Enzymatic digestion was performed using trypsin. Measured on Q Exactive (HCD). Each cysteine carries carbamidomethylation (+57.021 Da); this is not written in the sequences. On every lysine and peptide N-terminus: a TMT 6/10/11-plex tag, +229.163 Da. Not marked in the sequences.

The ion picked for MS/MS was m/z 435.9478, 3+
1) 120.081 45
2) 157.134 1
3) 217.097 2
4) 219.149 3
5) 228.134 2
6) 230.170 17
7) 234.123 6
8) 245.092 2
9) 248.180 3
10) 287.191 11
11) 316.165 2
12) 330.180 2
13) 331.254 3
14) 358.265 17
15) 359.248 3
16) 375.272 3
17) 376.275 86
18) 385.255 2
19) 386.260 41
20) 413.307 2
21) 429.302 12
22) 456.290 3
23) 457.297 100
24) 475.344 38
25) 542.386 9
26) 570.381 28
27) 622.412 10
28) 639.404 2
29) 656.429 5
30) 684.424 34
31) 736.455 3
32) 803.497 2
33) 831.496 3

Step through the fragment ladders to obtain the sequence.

Neutral precursor mass: 1304.822 Da, from m/z 435.9478 at charge 3+.

From a start of water plus a proton (19.018), the y ions read from the C-terminal end:
y1 376.275: +357.257 = K(+229.16)
y2 475.344: +99.069 = V
y3 622.412: +147.068 = F
y4 736.455: +114.043 = N
Intact peptide (MH+) less the final y ion: 569.37 = an open gap

Start at 1.007 (a proton) and follow the b series from the N-terminus:
b1 287.191: +286.184 = G with the terminal +229.16
b2 386.260: +99.069 = V
b3 457.297: +71.037 = A
b4 570.381: +113.084 = L/I
b5 684.424: +114.043 = N
b6 831.496: +147.072 = F
From the final b ion to the whole peptide (MH+ minus water): 456.32 = a gap consistent with K(+229.16) + V

matched_peptide = GVAINFVK; calculated_mass = 1304.822 Da. Note that the steps do not separate L from I.

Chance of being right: 0.99
Fragment assignments: {"F immonium": 120.081, "int. IN": 228.134, "tag ion": 230.170, "b1": 287.191, "a2": 358.265, "y1-NH3": 359.248, "y1": 376.275, "b2": 386.260, "a3": 429.302, "b3": 457.297, "y2": 475.344, "a4": 542.386, "b4": 570.381, "y3": 622.412, "a5": 656.429, "b5": 684.424, "y4": 736.455, "a6": 803.497, "b6": 831.496}